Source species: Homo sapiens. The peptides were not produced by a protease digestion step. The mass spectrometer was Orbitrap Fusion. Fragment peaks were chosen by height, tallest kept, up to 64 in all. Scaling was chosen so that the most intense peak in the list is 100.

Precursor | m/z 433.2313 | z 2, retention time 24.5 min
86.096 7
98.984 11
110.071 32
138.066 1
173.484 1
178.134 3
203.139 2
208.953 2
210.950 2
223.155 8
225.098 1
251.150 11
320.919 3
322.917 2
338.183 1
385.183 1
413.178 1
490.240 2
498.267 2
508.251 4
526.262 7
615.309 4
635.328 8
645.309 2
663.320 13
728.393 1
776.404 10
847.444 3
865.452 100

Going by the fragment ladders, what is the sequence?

Precursor: m/z 433.2313; charge: 2+; neutral mass: 864.448 Da.

Here is the y series, read from the C-terminus and starting from water plus a proton (19.018):
y2 203.139: +184.121 = a gap that fits A + L/I (order open)
y ion 615.309: +412.170 = residues not identified by this step
y ion 728.393: +113.084 = L/I
Spacing between the final y ion and MH+: 137.06 = H

b series, N-terminal end first, starting from the mass of a proton (1.007):
b2 251.150: +250.143 = a gap that fits H + L/I (order open)
b3 338.183: +87.033 = S
b5 526.262: +188.079 = a gap that fits G + M, or S + T (order open)
b6 663.320: +137.058 = H
b7 776.404: +113.084 = L/I
Subtract the last b ion from the whole peptide (MH+, less water): 71.04 = A

These singly charged ions give only part of the sequence: HLS{188.079}HLA. Leu and Ile weigh the same, so both are written L.

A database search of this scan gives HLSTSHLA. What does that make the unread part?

188.079 Da is TS, whose residues add up to 188.080.
Whole peptide: calculated 864.445 Da, measured 864.448.

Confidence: 99%
Peaks accounted for: 86.096 = imm. L/I, 110.071 = imm. H, 203.139 = y2, 223.155 = a2, 225.098 = int. SH, 251.150 = b2, 338.183 = b3, 413.178 = int. STSH, 498.267 = a5, 508.251 = b5-H2O, 526.262 = b5, 615.309 = y6, 635.328 = a6, 645.309 = b6-H2O, 663.320 = b6, 728.393 = y7, 776.404 = b7, 865.452 = precursor